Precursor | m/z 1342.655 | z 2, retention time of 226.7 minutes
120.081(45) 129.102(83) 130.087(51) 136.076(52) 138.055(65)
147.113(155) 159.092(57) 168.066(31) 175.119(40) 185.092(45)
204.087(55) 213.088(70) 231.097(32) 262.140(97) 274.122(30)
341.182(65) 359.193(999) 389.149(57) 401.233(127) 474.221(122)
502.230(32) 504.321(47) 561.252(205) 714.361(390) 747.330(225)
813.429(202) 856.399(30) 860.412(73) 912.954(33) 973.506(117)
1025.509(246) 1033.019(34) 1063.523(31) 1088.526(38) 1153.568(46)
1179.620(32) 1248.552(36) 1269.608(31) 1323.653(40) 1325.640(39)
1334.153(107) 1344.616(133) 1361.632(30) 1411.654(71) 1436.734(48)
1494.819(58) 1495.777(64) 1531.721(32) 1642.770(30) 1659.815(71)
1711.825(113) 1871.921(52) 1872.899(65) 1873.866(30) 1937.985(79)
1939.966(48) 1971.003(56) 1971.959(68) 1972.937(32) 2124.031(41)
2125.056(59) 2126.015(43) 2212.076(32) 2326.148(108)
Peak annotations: 147.11 (y1 +K), 262.14 (y2 +D), 359.19 (y3 +P), 474.22 (y4 +D), 561.25 (y5 +S), 747.33 (y6 +W), 860.41 (y7 +L), 973.51 (y8 +L), 1088.53 (y9 +D), 1248.55 (y10 +C[+57.0215]), 1361.63 (y11 +L), 1659.82 (y14 +QGL), 401.23 (b3 +IMR), 714.36 (b6 +PTD), 813.43 (b7 +V), 1025.51 (b9 +PD), 1153.57 (b10 +Q), 1711.83 (b15), 856.40 (b15^2+), 912.95 (b16^2+ +L), 1937.99 (b17 +L), 2326.15 (b20 +WSD), 1269.61 (b22^2+ +PD), 129.10 (y1-H2O), 130.09 (y1-NH3), 341.18 (y3-H2O), 1344.62 (y11-NH3), 1642.77 (y14-NH3), 1334.15 (precursor-NH3^2+), 185.09 (internal-PD-CO), 213.09 (internal-PD), 274.12 (internal-LC[+57.0215]), 389.15 (internal-LC[+57.0215]D), 502.23 (internal-LLC[+57.0215]D), 159.09 (Imm-W)
Likeliest peptide: IMRPTDVPDQGLLC[+57.0215]DLLWSDPDK 0.99
Mods: carbamidomethylation on C14
Elemental formula: C117H186N30O38S2
Backbone bonds with an ion: 16 of 22
Precursor neutral mass: 2683.295 Da
Order taken from the database: I1-R3, P4-D6, P8-D9, G11-L12

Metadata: The sample was taken from Homo sapiens. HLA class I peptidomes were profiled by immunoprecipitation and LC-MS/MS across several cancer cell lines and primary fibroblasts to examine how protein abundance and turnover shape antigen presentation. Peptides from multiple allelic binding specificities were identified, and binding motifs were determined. Experimental condition: material: cells; extract: HLA class I bound peptides (immunoprecipitation); fraction: SCX fraction 2. For these spectra the fragmentation method was HCD.